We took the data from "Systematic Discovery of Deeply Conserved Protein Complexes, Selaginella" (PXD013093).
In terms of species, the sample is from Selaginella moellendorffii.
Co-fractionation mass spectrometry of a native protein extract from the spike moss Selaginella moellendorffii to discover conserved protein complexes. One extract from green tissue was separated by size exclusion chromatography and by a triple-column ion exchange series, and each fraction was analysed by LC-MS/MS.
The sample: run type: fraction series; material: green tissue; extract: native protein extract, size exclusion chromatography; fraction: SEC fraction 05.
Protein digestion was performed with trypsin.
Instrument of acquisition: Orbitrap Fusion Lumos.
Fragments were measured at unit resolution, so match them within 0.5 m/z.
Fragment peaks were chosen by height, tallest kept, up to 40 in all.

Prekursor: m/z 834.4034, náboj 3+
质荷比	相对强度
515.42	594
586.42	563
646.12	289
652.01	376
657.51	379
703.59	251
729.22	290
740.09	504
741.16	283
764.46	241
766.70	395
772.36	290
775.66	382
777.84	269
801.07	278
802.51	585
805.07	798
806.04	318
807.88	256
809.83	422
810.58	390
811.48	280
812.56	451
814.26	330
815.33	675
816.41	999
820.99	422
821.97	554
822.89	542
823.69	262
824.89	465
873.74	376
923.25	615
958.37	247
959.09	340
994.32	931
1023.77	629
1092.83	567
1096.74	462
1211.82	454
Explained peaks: 515.42 = y4+ | 586.42 = y5+ | 657.51 = y6+ | 1096.74 = y10+ | 1211.82 = y11+ | 740.09 = y14++ | 775.66 = y15++ | 1023.77 = b9+ | 646.12 = b12++ | 703.59 = b13++ | 809.83 = b15++ | 873.74 = b16++ | 923.25 = b17++ | 958.37 = b18++ | 994.32 = b19++
First choice: LQEVHEESAPAVDPDQVAAPNER (90%)
PTMs: none | Mass error: +2.1 ppm | Explained intensity: 40% | Backbone bonds with an ion: 9 of 22 | Neutral mass: 2500.188 Da | Order not fixed by the main ion series: L1-S8, P10-V12, P14-D15, P20-R23